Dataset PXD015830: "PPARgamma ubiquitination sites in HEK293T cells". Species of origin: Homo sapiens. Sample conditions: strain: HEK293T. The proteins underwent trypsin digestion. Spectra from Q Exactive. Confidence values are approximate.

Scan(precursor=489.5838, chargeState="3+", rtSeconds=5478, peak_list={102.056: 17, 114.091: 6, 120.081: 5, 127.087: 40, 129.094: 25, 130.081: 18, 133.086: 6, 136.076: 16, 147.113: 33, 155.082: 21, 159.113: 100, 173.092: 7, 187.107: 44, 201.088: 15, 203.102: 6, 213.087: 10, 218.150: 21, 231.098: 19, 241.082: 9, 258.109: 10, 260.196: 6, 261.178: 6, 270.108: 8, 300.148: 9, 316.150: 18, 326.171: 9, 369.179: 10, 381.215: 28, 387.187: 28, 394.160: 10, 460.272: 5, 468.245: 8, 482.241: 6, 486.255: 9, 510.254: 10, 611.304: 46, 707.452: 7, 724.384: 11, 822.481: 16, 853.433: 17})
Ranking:
#1 SVEAVQEITEYAK - almost certain
Mods: none; Elemental formula: C64H103N15O24; Calculated monoisotopic mass: 1465.7300 Da; Error: -0.3 ppm; Share of listed intensity explained: 72%; Backbone bonds with an ion: 11 of 12; Protein: Peroxisome proliferator-activated receptor gamma (PPARG, P37231); Position in protein: 317-329; Stretches of unproven order: S1-V2
Peak assignments: 159.113 is a2 | 611.304 is y5 | 187.107 is b2 | 147.113 is y1 | 387.187 is b4 | 381.215 is y3 | 218.150 is y2 | 231.098 is int. TE | 316.150 is b3 | 102.056 is imm. E | 853.433 is y7 | 136.076 is imm. Y | 201.088 is int. EA | 724.384 is y6 | 369.179 is b4-H2O | 258.109 is int. QE | 213.087 is int. TE-H2O | 394.160 is int. TEY | 510.254 is y4 | 486.255 is b5 | 468.245 is b5-H2O | 173.092 is int. EA-CO | 482.241 is y8-H2O²⁺ | 203.102 is int. TE-CO